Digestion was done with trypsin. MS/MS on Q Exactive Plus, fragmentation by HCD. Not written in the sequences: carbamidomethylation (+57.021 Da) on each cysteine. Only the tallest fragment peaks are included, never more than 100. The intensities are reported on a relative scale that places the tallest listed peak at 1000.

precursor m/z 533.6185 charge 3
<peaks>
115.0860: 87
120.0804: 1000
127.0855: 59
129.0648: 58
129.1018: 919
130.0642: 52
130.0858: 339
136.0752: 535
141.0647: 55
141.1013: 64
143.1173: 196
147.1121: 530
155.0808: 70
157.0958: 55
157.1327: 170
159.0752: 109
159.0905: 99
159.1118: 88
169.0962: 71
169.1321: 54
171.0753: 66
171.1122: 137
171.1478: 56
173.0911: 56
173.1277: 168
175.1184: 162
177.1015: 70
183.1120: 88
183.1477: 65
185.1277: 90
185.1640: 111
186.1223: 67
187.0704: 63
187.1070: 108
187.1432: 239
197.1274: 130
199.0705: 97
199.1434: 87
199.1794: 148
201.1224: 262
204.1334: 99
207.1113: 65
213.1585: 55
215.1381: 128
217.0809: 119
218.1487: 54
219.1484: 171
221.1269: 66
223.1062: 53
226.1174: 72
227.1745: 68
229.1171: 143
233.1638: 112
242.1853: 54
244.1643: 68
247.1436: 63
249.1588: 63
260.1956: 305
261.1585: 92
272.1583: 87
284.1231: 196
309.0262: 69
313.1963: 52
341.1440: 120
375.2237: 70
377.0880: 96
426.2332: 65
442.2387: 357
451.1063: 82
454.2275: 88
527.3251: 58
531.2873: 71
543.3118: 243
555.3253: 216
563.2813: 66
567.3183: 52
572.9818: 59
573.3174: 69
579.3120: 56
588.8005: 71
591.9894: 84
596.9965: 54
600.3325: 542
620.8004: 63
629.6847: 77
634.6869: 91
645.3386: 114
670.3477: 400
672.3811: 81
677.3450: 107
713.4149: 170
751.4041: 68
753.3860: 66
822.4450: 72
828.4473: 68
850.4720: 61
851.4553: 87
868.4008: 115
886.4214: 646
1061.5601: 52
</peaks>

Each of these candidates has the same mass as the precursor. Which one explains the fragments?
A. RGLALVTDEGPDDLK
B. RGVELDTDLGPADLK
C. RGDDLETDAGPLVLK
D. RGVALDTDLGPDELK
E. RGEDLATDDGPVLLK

RGVELDTDLGPADLK, listed as B. b and y ions matched: 3 for A, 13 for B, 3 for C, 4 for D and 3 for E.

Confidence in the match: 99%
Annotated peaks: 147.1121 is y1, 260.1956 is y2, 375.2237 is y3, 543.3118 is y5, 272.1583 is y5 2+, 600.3325 is y6, 713.4149 is y7, 828.4473 is y8, 313.1963 is b3, 442.2387 is b4, 555.3253 is b5, 670.3477 is b6, 886.4214 is b8, 129.1018 is y1-H2O, 130.0858 is y1-NH3, 242.1853 is y2-H2O, 753.3860 is b7-H2O, 527.3251 is a5, 226.1174 is internal GPA, 284.1231 is internal PAD, 341.1440 is internal GPAD